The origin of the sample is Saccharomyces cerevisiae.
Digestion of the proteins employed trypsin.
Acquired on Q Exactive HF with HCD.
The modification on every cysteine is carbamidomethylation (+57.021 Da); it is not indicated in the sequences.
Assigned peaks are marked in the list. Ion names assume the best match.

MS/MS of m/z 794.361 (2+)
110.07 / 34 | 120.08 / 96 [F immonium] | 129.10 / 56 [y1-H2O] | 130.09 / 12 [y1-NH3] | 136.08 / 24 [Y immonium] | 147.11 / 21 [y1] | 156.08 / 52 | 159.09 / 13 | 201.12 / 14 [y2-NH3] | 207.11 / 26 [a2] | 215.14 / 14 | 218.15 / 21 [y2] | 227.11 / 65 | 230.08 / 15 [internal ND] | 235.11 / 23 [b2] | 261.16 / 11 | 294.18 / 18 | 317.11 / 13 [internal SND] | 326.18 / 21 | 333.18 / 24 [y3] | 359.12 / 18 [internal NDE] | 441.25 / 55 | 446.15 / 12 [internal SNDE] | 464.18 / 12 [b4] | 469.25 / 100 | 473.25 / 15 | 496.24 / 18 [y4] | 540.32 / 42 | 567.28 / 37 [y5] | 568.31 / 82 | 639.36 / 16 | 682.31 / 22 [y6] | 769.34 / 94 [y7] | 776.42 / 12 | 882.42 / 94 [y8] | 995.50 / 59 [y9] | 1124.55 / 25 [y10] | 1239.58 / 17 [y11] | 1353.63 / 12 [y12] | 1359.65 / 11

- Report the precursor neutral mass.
  Computed: 1586.707 Da. Method: (m/z − 1.00728) × 2.

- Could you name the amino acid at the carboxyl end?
  Lysine, K.

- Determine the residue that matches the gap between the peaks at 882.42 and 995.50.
  The distance between the peaks is 113.08, which fits the residue mass of leucine or isoleucine (L/I), 113.08.

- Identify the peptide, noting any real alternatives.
    FSNDELLSDAYDAK, 99%

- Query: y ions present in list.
  y1, y2, y3, y4, y5, y6, y7, y8, y9, y10, y11 and y12.